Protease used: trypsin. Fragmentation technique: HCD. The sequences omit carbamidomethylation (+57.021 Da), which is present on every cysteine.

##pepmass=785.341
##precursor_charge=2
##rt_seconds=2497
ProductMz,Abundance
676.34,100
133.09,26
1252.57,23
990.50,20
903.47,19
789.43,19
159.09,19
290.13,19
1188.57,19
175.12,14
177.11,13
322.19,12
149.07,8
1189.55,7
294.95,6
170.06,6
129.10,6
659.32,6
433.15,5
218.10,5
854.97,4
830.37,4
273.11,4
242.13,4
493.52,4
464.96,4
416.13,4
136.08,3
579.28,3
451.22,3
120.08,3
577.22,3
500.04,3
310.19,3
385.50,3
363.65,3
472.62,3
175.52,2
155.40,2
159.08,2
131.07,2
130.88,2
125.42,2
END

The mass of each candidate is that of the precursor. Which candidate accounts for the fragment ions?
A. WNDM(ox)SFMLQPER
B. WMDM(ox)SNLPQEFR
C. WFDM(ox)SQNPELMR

B = WMDM(ox)SNLPQEFR. Matched b and y ions by option: 1 for A, 9 for B and 1 for C.

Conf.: very strong, 99%
Annotated peaks:
mz,ion
175.12,y1
322.19,y2
579.28,y4
676.34,y5
789.43,y6
903.47,y7
990.50,y8
1252.57,y10
433.15,b3
659.32,y5-NH3
1188.57,y10-CH4SO
290.13,a2
120.08,imm F
159.09,imm W